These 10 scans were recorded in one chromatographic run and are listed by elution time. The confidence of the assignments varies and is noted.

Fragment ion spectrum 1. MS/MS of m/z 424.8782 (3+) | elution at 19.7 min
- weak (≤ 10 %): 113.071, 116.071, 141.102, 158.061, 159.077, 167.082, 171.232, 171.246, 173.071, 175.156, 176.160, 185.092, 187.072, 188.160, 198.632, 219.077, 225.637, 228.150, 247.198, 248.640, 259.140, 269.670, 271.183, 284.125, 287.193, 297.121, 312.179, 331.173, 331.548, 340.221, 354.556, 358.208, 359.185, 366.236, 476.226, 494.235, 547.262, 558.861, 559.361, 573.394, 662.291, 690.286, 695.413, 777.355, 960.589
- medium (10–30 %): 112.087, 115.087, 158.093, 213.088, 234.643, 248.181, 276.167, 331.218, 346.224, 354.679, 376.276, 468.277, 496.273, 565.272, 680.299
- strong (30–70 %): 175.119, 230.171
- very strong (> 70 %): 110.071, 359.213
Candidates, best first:
- (+229.16)-EHPDAW(+31.99)TR (fairly confident)
Calculated mass: 1271.6098 Da; Mass error: +2.4 ppm; Intensity explained: 70%; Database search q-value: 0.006
Peak labels:
ion	m/z
Imm-H	110.071
Imm-R-NH3	112.087
y1-NH3	158.093
int(DA-CO)	159.077
y1	175.119
int(PD-CO)	185.092
int(DA)	187.072
int(PD)	213.088
whole tag	230.171
b2^2	248.640
y2-NH3	259.140
y2	276.167
int(PDA)	284.125
a1	331.218
b4^2	354.679
b1	359.213
a2	468.277
y3-H2O	476.226
y3	494.235
b2	496.273
y4-H2O	547.262
y4	565.272
y5-H2O	662.291
y5	680.299
y6	777.355

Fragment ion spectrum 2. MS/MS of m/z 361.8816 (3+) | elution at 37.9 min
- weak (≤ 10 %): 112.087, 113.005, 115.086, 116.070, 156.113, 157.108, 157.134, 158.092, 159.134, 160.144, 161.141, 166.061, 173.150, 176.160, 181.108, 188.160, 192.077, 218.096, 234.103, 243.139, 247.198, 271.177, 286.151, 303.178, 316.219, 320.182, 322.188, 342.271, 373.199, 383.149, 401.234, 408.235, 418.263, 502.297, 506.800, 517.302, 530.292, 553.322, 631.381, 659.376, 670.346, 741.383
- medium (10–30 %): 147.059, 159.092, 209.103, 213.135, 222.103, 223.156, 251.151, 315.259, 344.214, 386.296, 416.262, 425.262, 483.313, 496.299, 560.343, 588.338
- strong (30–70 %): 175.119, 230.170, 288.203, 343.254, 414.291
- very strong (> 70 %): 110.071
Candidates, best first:
- [+229.1629]-LAC[+71.0371]AHLR (fairly confident)
Peak labels:
ion	m/z
Imm-H	110.071
Imm-R-NH3	112.087
y1-H2O	157.108
y1-NH3	158.092
y1	175.119
int(AH-CO)	181.108
int(AH)	209.103
y3^2	213.135
int(HL-CO)	223.156
whole tag	230.170
int(HL)	251.151
y2-NH3	271.177
y2	288.203
a1	315.259
int(AHL)	322.188
b1	343.254
int(C[+71.0371]AH)	383.149
a2	386.296
y3-NH3	408.235
b2	414.291
y3	425.262
y4	496.299
a3	560.343
b3	588.338
a4	631.381
b4	659.376
y5	670.346
y6	741.383

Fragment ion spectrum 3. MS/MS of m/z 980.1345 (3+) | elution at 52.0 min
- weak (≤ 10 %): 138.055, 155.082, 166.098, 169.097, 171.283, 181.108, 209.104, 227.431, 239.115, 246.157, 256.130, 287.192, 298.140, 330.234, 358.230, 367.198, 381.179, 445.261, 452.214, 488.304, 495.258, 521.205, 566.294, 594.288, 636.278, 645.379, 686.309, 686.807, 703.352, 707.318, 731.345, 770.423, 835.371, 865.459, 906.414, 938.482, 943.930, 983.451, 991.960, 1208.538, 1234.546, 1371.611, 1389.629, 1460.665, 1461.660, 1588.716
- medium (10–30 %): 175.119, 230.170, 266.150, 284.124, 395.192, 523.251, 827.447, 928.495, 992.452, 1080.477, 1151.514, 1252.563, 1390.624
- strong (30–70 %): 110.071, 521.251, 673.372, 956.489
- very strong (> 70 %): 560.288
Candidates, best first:
- [+229.1629]-GASDLPGEPPAEGAAHTASSAQADC[+71.0371]TAR (fairly confident)
Peak labels:
ion	m/z
Imm-H	110.071
int(PG)	155.082
int(PA)	169.097
y1	175.119
int(AH-CO)	181.108
int(AH)	209.104
whole tag	230.170
int(HT)	239.115
y2	246.157
int(PPA)	266.150
int(PGE)	284.124
b1	287.192
int(PAE)	298.140
a2	330.234
b2	358.230
int(PGEP)	381.179
int(EPPA)	395.192
b3	445.261
int(PPAEG)	452.214
y4	521.251
int(PPAEGA)	523.251
b4	560.288
y5	636.278
a5	645.379
b5	673.372
y13-H2O^2	686.309
y13-NH3^2	686.807
y6	707.318
b6	770.423
b7	827.447
y7	835.371
y8	906.414
a8	928.495
b8-H2O	938.482
b8	956.489
y20-NH3^2	983.451
y20^2	991.960
y10	1080.477
y11	1151.514
y12-H2O	1234.546
y12	1252.563
y13-H2O	1371.611
y13	1389.629
y13+i	1390.624
y14	1460.665
y14+i	1461.660
y16	1588.716

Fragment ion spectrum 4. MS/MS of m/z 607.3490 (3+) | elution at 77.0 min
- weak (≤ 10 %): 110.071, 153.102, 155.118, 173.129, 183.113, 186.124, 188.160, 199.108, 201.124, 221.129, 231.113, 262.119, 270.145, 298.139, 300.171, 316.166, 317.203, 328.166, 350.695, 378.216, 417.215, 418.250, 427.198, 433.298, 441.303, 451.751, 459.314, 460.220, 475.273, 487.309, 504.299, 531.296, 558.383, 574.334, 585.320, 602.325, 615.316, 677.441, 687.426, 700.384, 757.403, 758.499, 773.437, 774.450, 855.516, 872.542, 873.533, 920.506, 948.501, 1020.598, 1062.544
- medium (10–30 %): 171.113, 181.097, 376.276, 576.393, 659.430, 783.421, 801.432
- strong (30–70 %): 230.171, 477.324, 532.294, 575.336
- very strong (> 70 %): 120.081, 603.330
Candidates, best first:
- (+229.16)-STGGAPTFNVT(-18.01)VTK(+229.16) (fairly confident)
Calculated mass: 1819.0245 Da; Mass error: +0.3 ppm; Intensity explained: 88%; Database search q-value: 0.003
Peak labels:
ion	m/z
Imm-F	120.081
int(VT(-18.01)-CO)	155.118
int(PT-CO)	171.113
int(VT-CO)	173.129
int(PT-H2O)	181.097
int(VT(-18.01))	183.113
int(PT)	199.108
int(VT)	201.124
whole tag	230.171
int(FN)	262.119
int(APT)	270.145
b1	317.203
y1	376.276
int(APTF)	417.215
b2	418.250
y2-H2O	459.314
int(PTFN)	460.220
b3	475.273
y2	477.324
a4	504.299
b4	532.294
y3-H2O	558.383
a5	575.336
y3	576.393
b5-H2O	585.320
b5	603.330
y4	659.430
b6	700.384
y5	758.499
a7	773.437
b7-H2O	783.421
b7	801.432
y6-NH3	855.516
y6	872.542
a8	920.506
b8	948.501
b9	1062.544

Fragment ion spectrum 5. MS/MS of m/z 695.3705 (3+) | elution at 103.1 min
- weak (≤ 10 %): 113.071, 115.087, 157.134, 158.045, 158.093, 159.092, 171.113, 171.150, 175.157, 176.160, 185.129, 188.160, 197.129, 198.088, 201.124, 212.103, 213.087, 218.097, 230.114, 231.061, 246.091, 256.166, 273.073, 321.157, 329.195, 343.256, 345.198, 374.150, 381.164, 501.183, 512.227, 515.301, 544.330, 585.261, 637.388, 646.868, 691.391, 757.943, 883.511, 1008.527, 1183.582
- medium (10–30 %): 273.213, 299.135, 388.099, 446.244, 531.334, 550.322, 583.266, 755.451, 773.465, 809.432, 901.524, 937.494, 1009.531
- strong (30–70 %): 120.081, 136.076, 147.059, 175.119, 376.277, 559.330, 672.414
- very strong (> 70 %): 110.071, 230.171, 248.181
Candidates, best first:
- [+229.1629]-DTLITQC[+71.0371]AQILAC[+71.0371]YR at M+1 (fairly confident)
Peak labels:
ion	m/z
Imm-Y	136.076
y1-NH3	158.093
y1	175.119
whole tag	230.171
y2-NH3	321.157
b1	345.198
int(QC[+71.0371]A)	374.150
b2	446.244
y3	512.227
a3	531.334
b3	559.330
y4	583.266
b4	672.414
b5-H2O	755.451
b5	773.465
y6	809.432
b6-H2O	883.511
b6	901.524
y7	937.494
y8	1008.527
y8+i	1009.531

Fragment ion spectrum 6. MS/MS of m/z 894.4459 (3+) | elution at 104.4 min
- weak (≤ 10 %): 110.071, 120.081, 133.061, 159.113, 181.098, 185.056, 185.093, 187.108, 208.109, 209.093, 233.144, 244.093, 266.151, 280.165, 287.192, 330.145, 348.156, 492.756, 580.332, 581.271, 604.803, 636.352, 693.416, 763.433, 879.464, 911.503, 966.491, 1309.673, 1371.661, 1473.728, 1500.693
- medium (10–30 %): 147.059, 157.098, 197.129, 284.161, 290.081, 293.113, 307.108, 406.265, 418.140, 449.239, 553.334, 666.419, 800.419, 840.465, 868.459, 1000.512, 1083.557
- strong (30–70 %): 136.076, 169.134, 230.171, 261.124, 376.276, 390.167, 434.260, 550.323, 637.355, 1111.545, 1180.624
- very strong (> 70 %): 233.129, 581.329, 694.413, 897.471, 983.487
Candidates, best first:
- [+229.1629]-GFFIC[+71.0371]DQPYEPVSPYSC[+71.0371]K[+229.1629] at M+1 (fairly confident)
Peak labels:
ion	m/z
Imm-F	120.081
Imm-Y	136.076
int(SP-CO)	157.098
int(VS-CO)	159.113
int(PV-CO)	169.134
int(SP)	185.093
int(VS)	187.108
int(PV)	197.129
whole tag	230.171
int(PY-CO)	233.129
int(DQ)	244.093
int(PY)	261.124
int(PVS-H2O)	266.151
int(PVS)	284.161
b1	287.192
int(C[+71.0371]D)	290.081
int(YE)	293.113
int(SPY-H2O)	330.145
int(SPY)	348.156
y1	376.276
int(PYE)	390.167
a2	406.265
int(C[+71.0371]DQ)	418.140
b2	434.260
y5^2	449.239
y6^2	492.756
y2	550.323
a3	553.334
b3	581.329
y3	637.355
a4	666.419
b4	694.413
y4	800.419
a5	840.465
b5	868.459
y5-H2O	879.464
y5	897.471
y6-H2O	966.491
b6	983.487
a7	1083.557
b7	1111.545
y8	1180.624
y9	1309.673
b9	1371.661
b10	1500.693

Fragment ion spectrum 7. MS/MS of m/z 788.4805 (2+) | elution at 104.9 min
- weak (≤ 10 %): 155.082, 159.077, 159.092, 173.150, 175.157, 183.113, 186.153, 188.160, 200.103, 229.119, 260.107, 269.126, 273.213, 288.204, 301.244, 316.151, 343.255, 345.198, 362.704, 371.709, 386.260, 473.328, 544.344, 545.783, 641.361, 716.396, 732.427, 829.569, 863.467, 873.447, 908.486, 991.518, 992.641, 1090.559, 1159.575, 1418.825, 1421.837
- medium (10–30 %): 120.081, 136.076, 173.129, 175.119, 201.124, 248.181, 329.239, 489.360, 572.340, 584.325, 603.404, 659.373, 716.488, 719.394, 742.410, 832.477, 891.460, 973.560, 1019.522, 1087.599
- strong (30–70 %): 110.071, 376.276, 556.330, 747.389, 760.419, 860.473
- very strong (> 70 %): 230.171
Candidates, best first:
- (+229.16)-S(-18.01)DGIYIINLK(+229.16) (tentative)
- (+229.16)-SD(-18.01)GIYIINLK(+229.16) (doubtful)
Localization is not certain.
Peak labels under the best match:
ion	m/z
Imm-Y	136.076
whole tag	230.171
y1	376.276
y2	489.360
a4	556.330
b4	584.325
y3	603.404
y4	716.488
a5	719.394
b5	747.389
y5	829.569
a6	832.477
b6	860.473
b7	973.560
y6	992.641
b8	1087.599

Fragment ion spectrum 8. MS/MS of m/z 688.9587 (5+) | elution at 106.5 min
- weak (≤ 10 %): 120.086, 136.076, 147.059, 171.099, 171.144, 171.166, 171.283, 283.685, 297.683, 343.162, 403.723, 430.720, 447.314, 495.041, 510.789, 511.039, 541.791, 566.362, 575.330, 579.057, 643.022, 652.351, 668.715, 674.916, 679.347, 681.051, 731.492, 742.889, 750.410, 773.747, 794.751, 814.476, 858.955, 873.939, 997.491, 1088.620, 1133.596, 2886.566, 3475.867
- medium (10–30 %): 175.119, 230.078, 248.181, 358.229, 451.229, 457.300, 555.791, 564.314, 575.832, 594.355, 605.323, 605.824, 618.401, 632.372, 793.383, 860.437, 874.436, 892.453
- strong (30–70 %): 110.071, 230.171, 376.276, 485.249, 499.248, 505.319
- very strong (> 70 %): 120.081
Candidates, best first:
- [+229.1629]-HMFTNHIVFQFDC[+71.0371]TNTLNDQLLEK[+229.1629] at M+3 (fairly confident)
Peak labels:
ion	m/z
Imm-H	110.071
Imm-F	120.081
int(ND)	230.078
whole tag	230.171
int(LND)	343.162
y1	376.276
b5^2	430.720
b6^2	499.248
y2	505.319
b7^2	555.791
b8^2	605.323
b8^2+i	605.824
y3	618.401
y4	731.492
b10^2	742.889
y11-H2O^2	750.410
b5	860.437
b12^2	873.939
b12^2+i	874.436
b6	997.491
y7	1088.620

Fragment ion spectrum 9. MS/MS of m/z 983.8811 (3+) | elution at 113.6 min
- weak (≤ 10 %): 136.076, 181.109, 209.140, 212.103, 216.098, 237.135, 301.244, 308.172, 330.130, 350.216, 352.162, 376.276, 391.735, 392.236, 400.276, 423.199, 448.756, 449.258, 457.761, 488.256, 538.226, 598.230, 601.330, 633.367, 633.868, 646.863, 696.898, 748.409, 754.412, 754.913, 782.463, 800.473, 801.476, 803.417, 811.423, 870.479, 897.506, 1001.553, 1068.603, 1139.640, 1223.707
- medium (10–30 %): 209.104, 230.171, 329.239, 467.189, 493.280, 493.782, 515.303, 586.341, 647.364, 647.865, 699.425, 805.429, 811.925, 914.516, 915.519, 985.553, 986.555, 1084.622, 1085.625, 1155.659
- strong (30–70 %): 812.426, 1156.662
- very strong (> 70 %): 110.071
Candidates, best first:
- (+229.16)-EEIFGPVLSVYVYPDDK(+229.16)YK(+229.16) at M+1 (fairly confident)
Calculated mass: 2947.6191 Da; Intensity explained: 9%; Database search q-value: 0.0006
Peak labels:
ion	m/z
Imm-Y	136.076
whole tag	230.171
y1	376.276
b2	488.256
b4	748.409
b5	805.429
b7	1001.553
y6	1223.707

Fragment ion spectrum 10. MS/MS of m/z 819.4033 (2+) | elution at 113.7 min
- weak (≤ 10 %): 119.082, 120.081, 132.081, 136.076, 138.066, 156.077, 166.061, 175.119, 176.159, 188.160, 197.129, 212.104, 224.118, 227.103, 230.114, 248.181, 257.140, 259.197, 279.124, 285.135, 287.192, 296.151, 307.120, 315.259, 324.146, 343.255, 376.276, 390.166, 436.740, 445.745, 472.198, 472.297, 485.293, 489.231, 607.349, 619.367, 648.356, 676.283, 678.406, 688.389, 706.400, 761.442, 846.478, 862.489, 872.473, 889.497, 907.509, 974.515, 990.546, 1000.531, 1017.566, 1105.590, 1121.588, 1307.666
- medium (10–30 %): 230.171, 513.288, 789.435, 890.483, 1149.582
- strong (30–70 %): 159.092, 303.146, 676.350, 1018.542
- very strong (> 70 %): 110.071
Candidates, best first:
- (+229.16)-GPEYLTQMWHF (confident)
Calculated mass: 1636.7911 Da; Mass error: +0.6 ppm; Intensity explained: 79%; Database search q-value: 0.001
Peak labels:
ion	m/z
Imm-H	110.071
Imm-F	120.081
Imm-Y	136.076
Imm-W	159.092
int(TQ-H2O)	212.104
int(PE)	227.103
int(TQ)	230.114
whole tag	230.171
a1	259.197
y2-H2O	285.135
b1	287.192
int(WH-CO)	296.151
y2	303.146
int(WH)	324.146
int(PEY)	390.166
a3	485.293
b3	513.288
a4	648.356
b4	676.350
a5	761.442
b5	789.435
a6	862.489
b6-H2O	872.473
b6	890.483
a7	990.546
b7-H2O	1000.531
b7	1018.542
a8	1121.588
b8	1149.582

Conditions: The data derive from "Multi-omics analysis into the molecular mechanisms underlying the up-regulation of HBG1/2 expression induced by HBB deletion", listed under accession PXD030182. The sample analysed here came from Homo sapiens. Sample details: strain: HUDEP2; material: cells; mixed conditions: wild type and HBB knockout. The digesting enzyme was trypsin. Precursors were fragmented using HCD; instrument: LTQ Orbitrap.